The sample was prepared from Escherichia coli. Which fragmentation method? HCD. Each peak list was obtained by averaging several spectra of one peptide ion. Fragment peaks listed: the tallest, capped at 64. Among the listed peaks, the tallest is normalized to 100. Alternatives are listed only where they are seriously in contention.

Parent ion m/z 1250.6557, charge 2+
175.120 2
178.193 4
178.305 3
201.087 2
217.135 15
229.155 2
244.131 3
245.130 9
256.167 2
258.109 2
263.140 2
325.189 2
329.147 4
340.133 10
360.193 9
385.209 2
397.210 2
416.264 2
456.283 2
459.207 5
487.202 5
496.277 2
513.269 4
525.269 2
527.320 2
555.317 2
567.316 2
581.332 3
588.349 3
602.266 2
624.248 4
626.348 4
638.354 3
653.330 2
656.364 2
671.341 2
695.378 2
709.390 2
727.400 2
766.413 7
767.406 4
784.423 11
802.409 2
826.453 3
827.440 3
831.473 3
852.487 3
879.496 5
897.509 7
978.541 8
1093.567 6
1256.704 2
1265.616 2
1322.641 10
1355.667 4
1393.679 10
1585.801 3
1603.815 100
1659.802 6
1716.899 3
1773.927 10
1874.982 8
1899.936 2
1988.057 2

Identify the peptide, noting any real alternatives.
ALAEQLTGIPIAGGDDFGSVTAGLAR
Probability correct: 0.99

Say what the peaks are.
175.120 y1
416.264 y4
588.349 y6
831.473 y9
978.541 y10
1093.567 y11
1265.616 y13
1322.641 y14
1393.679 y15
1603.815 y17
802.409 y17 2+
1716.899 y18
1773.927 y19
1874.982 y20
1988.057 y21
256.167 b3
385.209 b4
513.269 b5
626.348 b6
727.400 b7
784.423 b8
897.509 b9
1585.801 y17-H2O
709.390 b7-H2O
766.413 b8-H2O
879.496 b9-H2O
201.087 internal AE
244.131 internal GSV
258.109 internal EQ
329.147 internal AEQ
767.406 b8-H2O iso1

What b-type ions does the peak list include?
b3, b4, b5, b6, b7, b8 and b9.

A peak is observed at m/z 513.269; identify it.
The m/z 513.269 peak is b5, meaning the first 5 residues (ALAEQ), charge 1+.